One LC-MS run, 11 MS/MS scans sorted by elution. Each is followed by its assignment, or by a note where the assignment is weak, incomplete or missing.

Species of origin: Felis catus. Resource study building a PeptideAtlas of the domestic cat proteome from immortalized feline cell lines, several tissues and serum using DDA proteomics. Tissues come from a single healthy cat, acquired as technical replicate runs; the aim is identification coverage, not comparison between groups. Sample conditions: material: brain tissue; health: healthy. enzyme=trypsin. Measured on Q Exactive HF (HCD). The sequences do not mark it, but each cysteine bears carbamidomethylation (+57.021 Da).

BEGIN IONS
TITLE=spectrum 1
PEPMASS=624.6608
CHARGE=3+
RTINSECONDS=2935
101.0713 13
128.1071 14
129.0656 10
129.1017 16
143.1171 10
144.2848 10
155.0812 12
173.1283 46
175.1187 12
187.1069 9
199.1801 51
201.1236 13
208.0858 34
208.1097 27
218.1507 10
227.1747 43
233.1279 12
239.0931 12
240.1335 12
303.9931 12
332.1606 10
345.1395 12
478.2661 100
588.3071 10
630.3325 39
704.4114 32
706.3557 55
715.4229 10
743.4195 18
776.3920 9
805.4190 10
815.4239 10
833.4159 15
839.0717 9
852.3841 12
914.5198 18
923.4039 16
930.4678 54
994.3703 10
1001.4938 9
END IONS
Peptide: TARPFGIQAPGSTGQVER [90%]
Elemental formula: C80H130N26O26 | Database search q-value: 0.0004 | Protein match: Synaptopodin (SYNPO, A0ABI7YHV3) | Taxon: Felis catus | Neutral mass: 1870.961 Da
Annotated peaks:
ion	m/z
y1	175.12
y5	588.31
y7	776.39
y8	833.42
y9	930.47
y10	1001.49
b6	630.33
b7	743.42
b2-H2O	155.08
a7	715.42
imm. Q	101.07

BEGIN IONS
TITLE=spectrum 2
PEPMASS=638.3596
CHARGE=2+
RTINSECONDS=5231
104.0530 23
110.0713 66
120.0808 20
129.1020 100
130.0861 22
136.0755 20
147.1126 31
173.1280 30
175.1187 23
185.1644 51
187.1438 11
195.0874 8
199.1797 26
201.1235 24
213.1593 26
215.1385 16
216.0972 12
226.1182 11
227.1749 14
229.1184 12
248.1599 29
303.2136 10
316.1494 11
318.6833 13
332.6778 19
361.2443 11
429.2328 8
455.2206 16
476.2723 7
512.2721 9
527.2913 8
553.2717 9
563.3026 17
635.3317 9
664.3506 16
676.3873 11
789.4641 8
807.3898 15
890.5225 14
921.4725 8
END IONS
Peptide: SIVELVSSSLNK [90%]
Elemental formula: C55H98N14O20 | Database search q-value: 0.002 | Protein match: inorganic diphosphatase (PPA2, A0ABI7ZF46) | Taxon: Felis catus | Neutral mass: 1274.705 Da
Annotated peaks:
ion	m/z
y1	147.11
y6	635.33
b2	201.12
b4	429.23
y1-H2O	129.10
y1-NH3	130.09
a2	173.13
Another precursor seems to contribute: KNGGLGHMNITLLSDLTK (3+), giving y2 248.16, y3 361.24, y4 476.27, b6 527.29, y5 563.30, b7 664.35, y6 676.39, y8 890.52

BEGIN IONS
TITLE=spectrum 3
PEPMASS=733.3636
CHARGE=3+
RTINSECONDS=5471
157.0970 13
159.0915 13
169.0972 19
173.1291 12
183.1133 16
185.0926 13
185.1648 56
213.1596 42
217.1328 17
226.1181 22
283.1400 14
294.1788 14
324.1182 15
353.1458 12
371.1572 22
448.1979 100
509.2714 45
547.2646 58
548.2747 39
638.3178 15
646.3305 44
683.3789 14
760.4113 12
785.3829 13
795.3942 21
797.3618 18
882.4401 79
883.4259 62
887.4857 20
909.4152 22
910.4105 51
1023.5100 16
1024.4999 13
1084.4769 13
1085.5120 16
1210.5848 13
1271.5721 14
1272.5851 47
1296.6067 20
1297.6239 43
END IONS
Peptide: YFHVVIAGPQGFPFEGGTFK [90%]
Elemental formula: C108H148N24O26 | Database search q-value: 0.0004 | Protein match: UBC core domain-containing protein (UBE2N, A0ABI7Y5L9) | Taxon: Felis catus | Neutral mass: 2197.069 Da
Annotated peaks:
ion	m/z
y2	294.18
y5	509.27
y6	638.32
y7	785.38
y8	882.44
b3	448.20
b4	547.26
b5	646.33
b8	887.49
b10-NH3^2	548.27
a2	283.14
int(AGP)	226.12

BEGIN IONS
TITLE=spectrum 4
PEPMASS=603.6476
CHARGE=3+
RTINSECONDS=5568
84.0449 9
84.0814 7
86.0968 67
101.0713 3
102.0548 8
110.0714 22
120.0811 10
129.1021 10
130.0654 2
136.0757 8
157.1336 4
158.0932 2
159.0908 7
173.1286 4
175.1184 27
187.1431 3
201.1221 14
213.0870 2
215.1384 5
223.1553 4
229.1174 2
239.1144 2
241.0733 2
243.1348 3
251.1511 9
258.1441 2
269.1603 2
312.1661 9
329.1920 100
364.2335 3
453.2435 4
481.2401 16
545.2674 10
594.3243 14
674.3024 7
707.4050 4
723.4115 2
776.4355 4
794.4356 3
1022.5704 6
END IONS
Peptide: TELHILSLDLETDPGR [99%]
Elemental formula: C78H129N21O28 | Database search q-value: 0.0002 | Neutral mass: 1807.921 Da
Annotated peaks:
ion	m/z
y1	175.12
y3	329.19
y5	545.27
y6	674.30
b4	481.24
b5	594.32
b6	707.41
b7	794.44
y1-NH3	158.09
y3-NH3	312.17
b2-H2O	213.09
b7-H2O	776.44
a4	453.24
int(LS-CO)	173.13
int(LS)	201.12
int(EL-CO)	215.14
int(LH-CO)	223.16
int(LD)	229.12
int(EL)	243.13
int(LH)	251.15
int(LHI)	364.23
imm. E-H2O	84.04
imm. L/I	86.10
imm. E	102.05
imm. H	110.07

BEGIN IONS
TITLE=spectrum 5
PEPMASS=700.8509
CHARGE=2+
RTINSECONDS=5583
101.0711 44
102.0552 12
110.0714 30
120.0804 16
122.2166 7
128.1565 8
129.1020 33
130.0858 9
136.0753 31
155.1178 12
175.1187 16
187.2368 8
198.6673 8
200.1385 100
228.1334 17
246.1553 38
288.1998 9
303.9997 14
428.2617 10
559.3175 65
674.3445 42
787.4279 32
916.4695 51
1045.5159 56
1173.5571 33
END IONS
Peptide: NLQEEIDALEAR [99%]
Elemental formula: C58H97N17O23 | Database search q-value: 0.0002 | Protein match: Prefoldin subunit 4 (PFDN4, A0ABI7WDZ5) | Taxon: Felis catus | Neutral mass: 1399.687 Da
Annotated peaks:
ion	m/z
y1	175.12
y2	246.16
y5	559.32
y6	674.34
y7	787.43
y8	916.47
y9	1045.52
b2	228.13
a2	200.14
imm. Q	101.07
imm. E	102.06

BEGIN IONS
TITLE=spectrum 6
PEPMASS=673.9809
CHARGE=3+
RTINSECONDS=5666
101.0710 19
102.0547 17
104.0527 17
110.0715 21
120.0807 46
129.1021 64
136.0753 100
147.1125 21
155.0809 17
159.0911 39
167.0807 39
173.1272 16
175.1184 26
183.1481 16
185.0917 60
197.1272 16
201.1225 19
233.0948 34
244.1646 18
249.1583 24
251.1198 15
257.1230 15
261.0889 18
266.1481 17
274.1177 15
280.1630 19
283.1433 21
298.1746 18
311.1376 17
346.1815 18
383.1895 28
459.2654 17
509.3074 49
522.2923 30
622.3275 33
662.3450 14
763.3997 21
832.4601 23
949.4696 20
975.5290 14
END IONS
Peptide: EMLYFMQQWTGTNKDK [90%]
Elemental formula: C90H134N22O27S2 | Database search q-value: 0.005 | Protein match: Microtubule associated protein 1B (MAP1B, A0ABI7Y8G7) | Taxon: Felis catus | Neutral mass: 2018.921 Da
Annotated peaks:
ion	m/z
y1	147.11
y6	662.35
y7	763.40
y8	949.47
b2	261.09
y1-H2O	129.10
a1	102.05
a2	233.09
a3	346.18
imm. Q	101.07
imm. M	104.05
imm. F	120.08
imm. Y	136.08
imm. W	159.09

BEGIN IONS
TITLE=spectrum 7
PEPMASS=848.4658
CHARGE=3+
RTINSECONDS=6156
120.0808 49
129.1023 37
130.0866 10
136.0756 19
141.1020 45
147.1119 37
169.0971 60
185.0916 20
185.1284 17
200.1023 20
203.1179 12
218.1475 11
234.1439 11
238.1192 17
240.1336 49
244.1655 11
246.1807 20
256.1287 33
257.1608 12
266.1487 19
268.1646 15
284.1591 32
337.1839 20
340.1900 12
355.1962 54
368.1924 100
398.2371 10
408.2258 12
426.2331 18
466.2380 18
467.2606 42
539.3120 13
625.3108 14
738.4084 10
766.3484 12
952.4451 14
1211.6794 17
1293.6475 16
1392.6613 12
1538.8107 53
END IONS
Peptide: APSVALPAAQVPTEPGHFSVLLDVK [90%]
Elemental formula: C117H187N29O34 | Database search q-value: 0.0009 | Protein match: SHSP domain-containing protein (HSPB6, A0ABI7X2P6) | Taxon: Felis catus | Neutral mass: 2542.376 Da
Annotated peaks:
ion	m/z
y1	147.11
y2	246.18
y11	1211.68
y14	1538.81
b2	169.10
b3	256.13
b4	355.20
b5	426.23
b6	539.31
y1-H2O	129.10
y1-NH3	130.09
b3-H2O	238.12
b4-H2O	337.18
b5-H2O	408.23
a2	141.10
a5	398.24
int(PS)	185.09
int(AL)	185.13
int(AQ)	200.10
int(PAA)	240.13
int(PSV-H2O)	266.15
int(PSV)	284.16
int(PAAQ)	368.19
int(PAAQV)	467.26
int(PGHFSV)	625.31
imm. F	120.08

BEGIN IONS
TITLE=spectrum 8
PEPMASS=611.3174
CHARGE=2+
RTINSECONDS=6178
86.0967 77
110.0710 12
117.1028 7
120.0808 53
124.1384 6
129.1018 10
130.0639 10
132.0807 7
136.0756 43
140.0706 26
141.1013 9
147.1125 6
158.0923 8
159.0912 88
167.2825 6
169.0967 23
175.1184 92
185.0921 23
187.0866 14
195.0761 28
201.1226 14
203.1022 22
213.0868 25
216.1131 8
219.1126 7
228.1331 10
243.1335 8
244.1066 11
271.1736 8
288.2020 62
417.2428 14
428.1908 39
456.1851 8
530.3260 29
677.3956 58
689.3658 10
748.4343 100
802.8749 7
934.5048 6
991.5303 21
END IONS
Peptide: ETGWAFLELR [99%]
Elemental formula: C57H84N14O16 | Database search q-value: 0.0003 | Protein match: Phospholipase B-like (PLBD2, A0ABI7XRM0) | Taxon: Felis catus | Neutral mass: 1220.620 Da
Annotated peaks:
ion	m/z
y1	175.12
y2	288.20
y3	417.24
y4	530.33
y5	677.40
y6	748.43
y7	934.50
y8	991.53
y1-NH3	158.09
y2-NH3	271.17
b2-H2O	213.09
b4-H2O	456.19
a2	203.10
int(GW-CO)	216.11
int(AF)	219.11
int(LE)	243.13
int(GW)	244.11
imm. L/I	86.10
imm. F	120.08
imm. W	159.09

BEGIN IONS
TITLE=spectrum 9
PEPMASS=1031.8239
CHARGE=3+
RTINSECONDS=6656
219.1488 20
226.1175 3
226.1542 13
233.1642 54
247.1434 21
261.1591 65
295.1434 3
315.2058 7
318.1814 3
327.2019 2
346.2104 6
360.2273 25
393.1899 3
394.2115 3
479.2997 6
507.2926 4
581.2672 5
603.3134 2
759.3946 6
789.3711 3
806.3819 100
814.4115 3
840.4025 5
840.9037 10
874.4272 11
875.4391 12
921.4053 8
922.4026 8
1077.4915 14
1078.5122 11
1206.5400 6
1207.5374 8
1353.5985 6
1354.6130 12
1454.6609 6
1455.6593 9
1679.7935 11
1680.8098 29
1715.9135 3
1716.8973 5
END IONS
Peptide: none found
Neutral mass: 3092.450 Da

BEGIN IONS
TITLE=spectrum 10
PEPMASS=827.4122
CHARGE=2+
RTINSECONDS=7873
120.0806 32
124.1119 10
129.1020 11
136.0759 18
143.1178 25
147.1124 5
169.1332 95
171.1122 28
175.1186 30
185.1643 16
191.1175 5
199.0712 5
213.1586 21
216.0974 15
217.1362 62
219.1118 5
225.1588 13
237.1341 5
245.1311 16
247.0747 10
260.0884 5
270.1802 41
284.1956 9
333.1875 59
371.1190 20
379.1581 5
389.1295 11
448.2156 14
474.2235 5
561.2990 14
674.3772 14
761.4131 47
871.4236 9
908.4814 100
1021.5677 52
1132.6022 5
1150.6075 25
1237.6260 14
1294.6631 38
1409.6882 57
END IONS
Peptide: LMDGSEIFSLLDSAR [99%]
Elemental formula: C71H116N18O25S | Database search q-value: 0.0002 | Protein match: FERM domain-containing protein (EPB41L3, A0ABI7W948) | Taxon: Felis catus | Neutral mass: 1652.810 Da
Annotated peaks:
ion	m/z
y1	175.12
y3	333.19
y4	448.22
y5	561.30
y6	674.38
y7	761.41
y8	908.48
y9	1021.57
y10	1150.61
y12	1294.66
y13	1409.69
b2	245.13
y10-H2O	1132.60
a2	217.14
int(MD)	247.07
int(DGS)	260.09
int(DGSE)	389.13
imm. F	120.08

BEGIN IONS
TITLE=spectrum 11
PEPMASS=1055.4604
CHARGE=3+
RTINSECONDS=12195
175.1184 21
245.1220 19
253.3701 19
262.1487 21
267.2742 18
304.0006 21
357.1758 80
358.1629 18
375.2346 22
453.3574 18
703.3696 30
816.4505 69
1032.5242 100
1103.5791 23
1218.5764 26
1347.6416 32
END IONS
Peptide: IDQIEDLQDQLEDMMEDASEIQEALSR [90%]
Elemental formula: C129H210N34O54S2 | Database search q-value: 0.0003 | Protein match: Charged multivesicular body protein 5 (CHMP5, A0ABI7XA49) | Taxon: Felis catus | Neutral mass: 3163.359 Da
Annotated peaks:
ion	m/z
y1	175.12
y2	262.15
y3	375.23
y6	703.37
y7	816.45
y9	1032.52
y10	1103.58
y11	1218.58
y12	1347.64
b3	357.18
y2-NH3	245.12